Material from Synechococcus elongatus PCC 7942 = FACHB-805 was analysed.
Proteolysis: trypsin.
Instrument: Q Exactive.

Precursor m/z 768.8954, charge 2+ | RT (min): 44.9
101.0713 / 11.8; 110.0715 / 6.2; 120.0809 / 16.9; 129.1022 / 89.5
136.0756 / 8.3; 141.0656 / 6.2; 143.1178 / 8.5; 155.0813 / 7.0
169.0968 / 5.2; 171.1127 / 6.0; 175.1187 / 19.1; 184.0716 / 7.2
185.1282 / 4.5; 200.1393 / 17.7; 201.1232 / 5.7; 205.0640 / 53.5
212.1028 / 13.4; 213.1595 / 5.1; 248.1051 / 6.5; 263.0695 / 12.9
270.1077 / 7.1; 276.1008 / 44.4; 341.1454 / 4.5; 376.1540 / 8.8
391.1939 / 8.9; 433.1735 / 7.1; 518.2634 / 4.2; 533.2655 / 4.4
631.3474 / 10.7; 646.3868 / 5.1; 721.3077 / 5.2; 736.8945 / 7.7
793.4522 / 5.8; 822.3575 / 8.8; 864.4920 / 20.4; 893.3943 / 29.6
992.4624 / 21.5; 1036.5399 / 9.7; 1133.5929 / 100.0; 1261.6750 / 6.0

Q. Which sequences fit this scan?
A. M[+15.9949]GAKPGDAFTISLGR, confident

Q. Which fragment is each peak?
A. 120.08 is Imm-F, 141.07 is b2-CH4SO, 143.12 is int LG-CO, 155.08 is int PG, 171.11 is int LG, 175.12 is y1, 200.14 is int AK, 201.12 is int IS, 205.06 is b2, 212.10 is b3-CH4SO, 248.11 is a3, 270.11 is int PGD, 276.10 is b3, 341.15 is int PGDA, 631.35 is y12²⁺, 646.39 is y6, 736.89 is precursor-CH4SO²⁺, 793.45 is y7, 864.49 is y8, 1036.54 is y10, 1133.59 is y11

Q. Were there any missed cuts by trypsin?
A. None present.